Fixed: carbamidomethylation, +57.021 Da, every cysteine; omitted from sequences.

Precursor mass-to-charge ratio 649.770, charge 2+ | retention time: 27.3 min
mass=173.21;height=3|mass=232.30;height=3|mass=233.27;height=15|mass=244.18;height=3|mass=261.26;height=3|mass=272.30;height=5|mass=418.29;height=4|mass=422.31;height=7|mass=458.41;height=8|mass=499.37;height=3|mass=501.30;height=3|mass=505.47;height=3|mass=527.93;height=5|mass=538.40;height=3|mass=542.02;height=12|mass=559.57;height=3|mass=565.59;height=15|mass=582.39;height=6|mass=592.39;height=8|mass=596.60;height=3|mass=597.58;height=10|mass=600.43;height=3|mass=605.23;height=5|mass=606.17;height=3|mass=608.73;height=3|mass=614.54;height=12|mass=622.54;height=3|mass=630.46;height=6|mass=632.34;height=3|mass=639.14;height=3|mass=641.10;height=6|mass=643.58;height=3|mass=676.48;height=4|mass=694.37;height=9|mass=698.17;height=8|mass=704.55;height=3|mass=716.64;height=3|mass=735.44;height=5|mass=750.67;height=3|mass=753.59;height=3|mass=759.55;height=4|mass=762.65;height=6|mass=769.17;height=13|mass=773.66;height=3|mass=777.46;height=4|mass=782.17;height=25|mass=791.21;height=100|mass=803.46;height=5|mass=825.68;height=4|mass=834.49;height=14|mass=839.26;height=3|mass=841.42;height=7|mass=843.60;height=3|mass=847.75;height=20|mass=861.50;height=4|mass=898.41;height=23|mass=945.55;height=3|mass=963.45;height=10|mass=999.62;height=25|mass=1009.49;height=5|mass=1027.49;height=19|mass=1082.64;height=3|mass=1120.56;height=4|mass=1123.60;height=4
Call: DGVEGFEM(+15.99)ADGR (0.99)
Chemical formula: C52H79N15O22S
Calculated mass: 1297.5245 Da
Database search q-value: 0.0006
Observed mass: 1297.525 Da
Order not fixed by the main ion series: E7-M8, A9-D10, G11-R12
Peak identities: 173.21 is b_2+, 232.30 is y_2+, 244.18 is a_3+, 272.30 is b_3+, 418.29 is y_4+, 458.41 is b_5+, 592.39 is y_11++, 694.37 is y_6+, 841.42 is y_7+, 898.41 is y_8+, 1009.49 is y_9-H2O+, 1027.49 is y_9+

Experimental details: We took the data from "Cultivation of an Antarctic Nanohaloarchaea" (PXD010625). Protein digestion was performed with trypsin. Data acquired on Orbitrap Fusion Lumos. Fragment tolerance: 0.5 m/z.